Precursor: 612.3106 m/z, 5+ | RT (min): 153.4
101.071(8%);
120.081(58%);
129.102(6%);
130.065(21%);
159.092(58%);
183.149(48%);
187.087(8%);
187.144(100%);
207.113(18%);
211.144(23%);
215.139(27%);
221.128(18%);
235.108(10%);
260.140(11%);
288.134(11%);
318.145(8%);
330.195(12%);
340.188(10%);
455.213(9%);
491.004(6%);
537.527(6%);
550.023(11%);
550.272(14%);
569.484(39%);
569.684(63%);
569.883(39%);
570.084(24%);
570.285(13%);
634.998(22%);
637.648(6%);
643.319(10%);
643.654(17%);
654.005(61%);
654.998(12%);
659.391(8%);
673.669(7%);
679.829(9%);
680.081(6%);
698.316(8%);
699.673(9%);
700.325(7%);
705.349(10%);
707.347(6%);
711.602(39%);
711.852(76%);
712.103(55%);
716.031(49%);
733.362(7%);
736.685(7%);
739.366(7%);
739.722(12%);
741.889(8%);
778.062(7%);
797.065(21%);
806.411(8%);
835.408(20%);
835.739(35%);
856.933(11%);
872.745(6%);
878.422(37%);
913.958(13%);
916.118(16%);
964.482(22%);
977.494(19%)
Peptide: TLPLEDGWWGPGTRSAAREDDSIRPFK (high, 90%)
Modified residues: none; Cleavages seen: 9 of 26; From protein: Epoxide hydrolase 1 (EPHX1, P07099); Order taken from the database: T1-L2, P11-K27
Peaks accounted for:
101.071(8%) [?];
120.081(58%) [immonium F];
129.102(6%) [y1-H2O+];
130.065(21%) [?];
159.092(58%) [immonium W];
183.149(48%) [?];
187.087(8%) [?];
187.144(100%) [a2+];
207.113(18%) [?];
211.144(23%) [?];
215.139(27%) [b2+];
221.128(18%) [?];
235.108(10%) [?];
260.140(11%) [?];
288.134(11%) [?];
318.145(8%) [?];
330.195(12%) [?];
340.188(10%) [PLE internal];
455.213(9%) [PLED internal];
491.004(6%) [?];
537.527(6%) [?];
550.023(11%) [?];
550.272(14%) [?];
569.484(39%) [y25^5];
569.684(63%) [y25^5 iso1];
569.883(39%) [y25^5 iso2];
570.084(24%) [y25^5 iso3];
570.285(13%) [?];
634.998(22%) [y17+++];
637.648(6%) [?];
643.319(10%) [?];
643.654(17%) [?];
654.005(61%) [y18+++];
654.998(12%) [?];
659.391(8%) [?];
673.669(7%) [?];
679.829(9%) [?];
680.081(6%) [?];
698.316(8%) [PLEDGW internal];
699.673(9%) [?];
700.325(7%) [?];
705.349(10%) [?];
707.347(6%) [?];
711.602(39%) [?];
711.852(76%) [?];
712.103(55%) [?];
716.031(49%) [y19+++];
733.362(7%) [?];
736.685(7%) [?];
739.366(7%) [?];
739.722(12%) [?];
741.889(8%) [?];
778.062(7%) [y20+++];
797.065(21%) [y21+++];
806.411(8%) [?];
835.408(20%) [y22+++];
835.739(35%) [y22+++ iso1];
856.933(11%) [?];
872.745(6%) [?];
878.422(37%) [y23+++];
913.958(13%) [?];
916.118(16%) [y24+++];
964.482(22%) [?];
977.494(19%) [?]

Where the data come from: Source organism: Homo sapiens. Frag. method: HCD.